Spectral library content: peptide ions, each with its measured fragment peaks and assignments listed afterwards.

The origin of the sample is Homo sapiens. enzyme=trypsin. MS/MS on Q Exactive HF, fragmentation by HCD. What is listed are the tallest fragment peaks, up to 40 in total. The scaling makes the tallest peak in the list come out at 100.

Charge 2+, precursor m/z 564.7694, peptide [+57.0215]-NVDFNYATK
104.071 8
120.081 16 <imm F>
122.082 11
127.050 43
129.103 25 <y1-H2O>
130.087 10 <y1-NH3>
133.062 9
136.076 20 <imm Y>
144.077 51 <a1>
147.113 23 <y1>
152.072 8
159.076 28
172.072 36 <b1>
180.102 9
184.108 22
185.165 23
187.072 16
198.123 13
201.124 12
213.160 9
217.396 9
217.423 25
226.119 24
243.111 10
243.145 100 <a2>
248.161 21 <y2>
251.069 12
262.119 10 <internal-FN>
271.140 13 <b2>
295.092 9
319.197 22 <y3>
377.145 14 <internal-DFN>
408.078 13
482.262 17 <y4>
540.211 10 <internal-DFNY>
596.303 13 <y5>
713.430 16
743.371 26 <y6>
858.397 59 <y7>
915.531 21
ID confidence: high

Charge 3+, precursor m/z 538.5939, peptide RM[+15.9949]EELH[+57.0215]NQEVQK
101.071 15 <imm Q>
129.102 63 <y1-H2O>
130.087 35 <y1-NH3>
147.113 45 <y1>
167.093 37
240.134 14
257.161 15 <y2-H2O>
258.144 22 <y2-NH3>
299.061 13
301.059 15
302.165 8
389.202 9
403.202 16
421.201 16
435.201 18 <b6++>
460.222 14
470.239 13 <y7++>
492.223 16 <b7++>
498.231 11 <b4-CH4SO>
511.586 33
517.262 98 <precursor-CH4SO+++>
524.250 17
526.777 9 <y8++>
532.919 20 <precursor-NH3+++>
556.249 34 <b8++>
562.231 10 <b4>
574.774 12
588.773 75
606.775 10
611.317 12 <b5-CH4SO>
612.262 16 <b9-NH3++>
620.773 100 <b9++>
638.308 34
647.325 12
656.309 9
661.793 11 <b10-NH3++>
670.305 37 <b10++>
675.316 16 <b5>
702.333 15
745.385 15 <y6>
ID confidence: high

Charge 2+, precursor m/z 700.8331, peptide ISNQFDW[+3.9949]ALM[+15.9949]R
101.071 72 <imm Q>
120.081 72 <imm F>
122.082 27
129.103 93
147.113 39
155.118 64
174.161 40
175.119 51 <y1>
200.139 26
201.124 42 <b2>
202.082 27
203.121 66
219.150 32
243.109 59
247.144 30
260.106 37
302.162 51
330.143 34 <internal-SNQ>
332.194 41
345.250 30
359.175 76
435.238 34 <y3>
474.219 66
502.219 45
506.276 45 <y4>
519.223 27
520.226 86
547.222 31
548.218 79
549.230 68
632.351 26 <y5-CH4SO>
646.323 41
696.350 48 <y5>
747.378 100 <y6-CH4SO>
811.380 60 <y6>
829.480 46
894.442 54 <y7-CH4SO>
942.556 48
958.445 68 <y7>
1041.623 26
ID confidence: high